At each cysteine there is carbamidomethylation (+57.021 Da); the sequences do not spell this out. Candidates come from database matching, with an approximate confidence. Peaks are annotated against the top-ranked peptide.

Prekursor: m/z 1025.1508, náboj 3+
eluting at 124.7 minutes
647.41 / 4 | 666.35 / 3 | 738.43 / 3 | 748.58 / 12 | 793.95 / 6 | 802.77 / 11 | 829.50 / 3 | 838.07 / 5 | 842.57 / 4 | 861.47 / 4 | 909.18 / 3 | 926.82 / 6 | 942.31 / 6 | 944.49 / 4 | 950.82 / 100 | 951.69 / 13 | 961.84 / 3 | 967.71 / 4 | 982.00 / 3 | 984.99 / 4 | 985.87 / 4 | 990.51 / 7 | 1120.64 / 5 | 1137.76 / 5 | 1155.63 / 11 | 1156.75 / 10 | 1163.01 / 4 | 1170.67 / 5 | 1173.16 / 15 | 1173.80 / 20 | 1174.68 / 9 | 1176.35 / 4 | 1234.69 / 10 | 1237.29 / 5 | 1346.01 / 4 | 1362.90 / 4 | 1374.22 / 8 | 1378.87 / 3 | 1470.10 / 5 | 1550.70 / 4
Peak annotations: y5 (647.41); y6 (748.58); y7 (861.47); y8 (990.51); y10 (1234.69); y11 (1362.90); y13 2+ (802.77); y16 2+ (950.82); y20 2+ (1173.16); y23 2+ (1374.22); b8 (944.49); b10-H2O (1155.63); b10-H2O iso1 (1156.75)
Rank 1: NLVSWESQTQPQAQ[Deamidated]LQDEEITEDDLR, probability 40%; else NLVSWESQTQPQ[Deamidated]AQLQDEEITEDDLR, probability 25%; else NLVSWESQTQPQAQLQDEEITEDDLR selected as M+1, probability 15%; else NLVSWESQTQPQAQLQ[Deamidated]DEEITEDDLR, probability 10%
Measured neutral mass: 3072.431 Da

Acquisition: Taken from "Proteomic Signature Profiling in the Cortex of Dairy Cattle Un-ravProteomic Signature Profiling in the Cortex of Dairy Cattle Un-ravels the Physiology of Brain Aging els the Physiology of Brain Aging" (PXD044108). The specimen is from Bos taurus. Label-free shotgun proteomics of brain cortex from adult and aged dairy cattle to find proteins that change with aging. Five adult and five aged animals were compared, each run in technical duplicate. Sample details: material: brain cortex; health: healthy; treatment: aged (16-24 years). Digestion: trypsin. Recorded with CID fragmentation (instrument: LTQ Orbitrap). Fragment masses are of low resolution, good to about 0.5 m/z.